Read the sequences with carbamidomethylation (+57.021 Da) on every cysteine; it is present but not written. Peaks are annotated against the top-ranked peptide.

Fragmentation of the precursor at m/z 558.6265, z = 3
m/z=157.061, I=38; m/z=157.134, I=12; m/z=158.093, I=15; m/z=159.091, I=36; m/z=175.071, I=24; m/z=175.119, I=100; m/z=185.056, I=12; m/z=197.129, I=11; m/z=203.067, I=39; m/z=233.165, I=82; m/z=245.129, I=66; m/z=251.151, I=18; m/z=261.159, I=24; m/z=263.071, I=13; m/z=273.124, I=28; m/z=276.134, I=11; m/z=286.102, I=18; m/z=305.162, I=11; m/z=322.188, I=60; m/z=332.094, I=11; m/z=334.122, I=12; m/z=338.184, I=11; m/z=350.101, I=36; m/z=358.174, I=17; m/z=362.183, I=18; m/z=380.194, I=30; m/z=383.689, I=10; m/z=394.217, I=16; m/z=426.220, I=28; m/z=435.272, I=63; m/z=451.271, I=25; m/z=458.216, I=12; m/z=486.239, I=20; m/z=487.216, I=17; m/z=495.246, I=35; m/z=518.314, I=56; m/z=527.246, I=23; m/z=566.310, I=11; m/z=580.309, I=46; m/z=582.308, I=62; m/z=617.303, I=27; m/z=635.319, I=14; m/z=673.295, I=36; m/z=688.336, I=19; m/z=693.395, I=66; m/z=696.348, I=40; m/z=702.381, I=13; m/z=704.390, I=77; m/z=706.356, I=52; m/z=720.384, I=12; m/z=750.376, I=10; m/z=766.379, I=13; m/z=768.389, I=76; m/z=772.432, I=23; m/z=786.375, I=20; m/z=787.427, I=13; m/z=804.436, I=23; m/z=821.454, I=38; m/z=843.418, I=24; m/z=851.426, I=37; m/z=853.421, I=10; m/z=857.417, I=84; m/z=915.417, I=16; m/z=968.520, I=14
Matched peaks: y1 (175.119) | y2 (338.184) | y3 (451.271) | y4 (580.309) | y5 (693.395) | y6 (821.454) | y7 (968.520) | b2 (251.151) | b3 (380.194) | b6 (635.319) | b7 (706.356) | b8 (853.421) | b13 2+ (750.376) | y1-NH3 (158.093) | y6-NH3 (804.436) | b3-H2O (362.183) | b6-H2O (617.303) | b7-H2O (688.336)
Peptide candidates:
#1 HLEPASAFQLELYR (0.99)
Calculated monoisotopic mass: 1672.8573 Da
Mass error: +0.2 ppm
Matched intensity: 28%
Neutral mass: 1672.858 Da
Residues the ladder does not order: H1-L2, P4-S6
Likely interfering peptide: SDM(+15.99)WM(+15.99)IFR (2+, m/z 559.24): b2 (203.067) | y2 (322.188) | b3 (350.101) | y3 (435.272) | y4 (582.308) | y5 (768.389)

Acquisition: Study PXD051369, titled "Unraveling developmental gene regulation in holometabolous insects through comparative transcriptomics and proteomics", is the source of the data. In terms of species, the sample is from Bombyx mori. Digestion was done with trypsin. Mass spectrometer: Orbitrap Exploris 480. Fragmentation method: HCD.